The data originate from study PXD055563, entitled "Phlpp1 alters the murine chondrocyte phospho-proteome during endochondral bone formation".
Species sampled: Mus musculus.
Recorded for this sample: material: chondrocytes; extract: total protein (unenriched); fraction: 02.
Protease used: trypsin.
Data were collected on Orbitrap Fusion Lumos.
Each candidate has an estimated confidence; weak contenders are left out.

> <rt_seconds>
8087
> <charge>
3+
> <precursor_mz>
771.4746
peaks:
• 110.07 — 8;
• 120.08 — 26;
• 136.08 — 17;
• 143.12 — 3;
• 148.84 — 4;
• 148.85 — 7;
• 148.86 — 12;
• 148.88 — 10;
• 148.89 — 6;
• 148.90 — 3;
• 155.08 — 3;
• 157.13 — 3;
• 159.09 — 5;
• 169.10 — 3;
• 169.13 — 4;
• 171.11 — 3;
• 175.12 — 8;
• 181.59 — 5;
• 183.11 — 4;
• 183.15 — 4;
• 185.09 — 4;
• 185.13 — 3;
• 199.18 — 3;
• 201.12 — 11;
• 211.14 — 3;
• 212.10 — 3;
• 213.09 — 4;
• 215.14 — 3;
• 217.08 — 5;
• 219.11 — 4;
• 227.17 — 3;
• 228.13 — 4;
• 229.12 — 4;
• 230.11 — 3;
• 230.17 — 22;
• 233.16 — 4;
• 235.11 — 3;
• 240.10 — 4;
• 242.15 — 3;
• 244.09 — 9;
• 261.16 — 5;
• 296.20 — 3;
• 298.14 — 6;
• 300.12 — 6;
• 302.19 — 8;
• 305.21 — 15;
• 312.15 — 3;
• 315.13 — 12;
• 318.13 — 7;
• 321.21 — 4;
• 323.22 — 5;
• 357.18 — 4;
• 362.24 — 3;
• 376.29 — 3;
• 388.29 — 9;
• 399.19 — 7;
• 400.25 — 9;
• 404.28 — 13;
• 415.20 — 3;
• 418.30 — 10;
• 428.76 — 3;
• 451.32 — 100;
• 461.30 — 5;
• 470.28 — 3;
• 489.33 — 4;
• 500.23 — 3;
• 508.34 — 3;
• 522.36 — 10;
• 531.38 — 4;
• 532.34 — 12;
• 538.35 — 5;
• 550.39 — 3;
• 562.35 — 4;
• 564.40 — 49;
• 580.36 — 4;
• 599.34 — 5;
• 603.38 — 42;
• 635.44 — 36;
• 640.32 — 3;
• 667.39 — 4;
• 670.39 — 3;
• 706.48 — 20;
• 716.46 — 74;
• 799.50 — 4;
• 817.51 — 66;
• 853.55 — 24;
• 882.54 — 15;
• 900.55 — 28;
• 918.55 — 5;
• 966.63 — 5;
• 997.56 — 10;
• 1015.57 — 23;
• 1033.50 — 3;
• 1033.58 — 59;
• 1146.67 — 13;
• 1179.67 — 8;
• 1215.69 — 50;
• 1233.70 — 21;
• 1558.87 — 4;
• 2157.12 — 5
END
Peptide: (tmtpro)-VQALTTDISLIFAALK(tmtpro) [confident, 99%]
Precursor error: +0.3 ppm
Explained intensity: 67%
Bond coverage: 15 of 15
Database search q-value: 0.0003
Source protein: La-related protein 1 (Larp1, Q6ZQ58)
Precursor neutral mass: 2311.402 Da
Order taken from the database: none
Ions assigned: immonium F = 120.08, internal-AL-28 = 157.13, internal-IS-18 = 183.11, internal-AL = 185.13, internal-LI-28 = 199.18, internal-IS = 201.12, internal-LT = 215.14, internal-TD = 217.08, internal-FA = 219.11, internal-LI = 227.17, internal-DI = 229.12, internal-IF-28 = 233.16, internal-IF = 261.16, internal-TTD-18 = 300.12, intact tag = 305.21, internal-TTD = 318.13, a1 = 376.29, b1 = 404.28, y1 = 451.32, b2 = 532.34, y2 = 564.40, b3 = 603.38, y3 = 635.44, y4 = 706.48, b4 = 716.46, b5-18 = 799.50, b5 = 817.51, y5 = 853.55, b6-18 = 900.55, b6 = 918.55, y6 = 966.63, b7-18 = 1015.57, b7 = 1033.58, b8 = 1146.67, b9-18 = 1215.69, b9 = 1233.70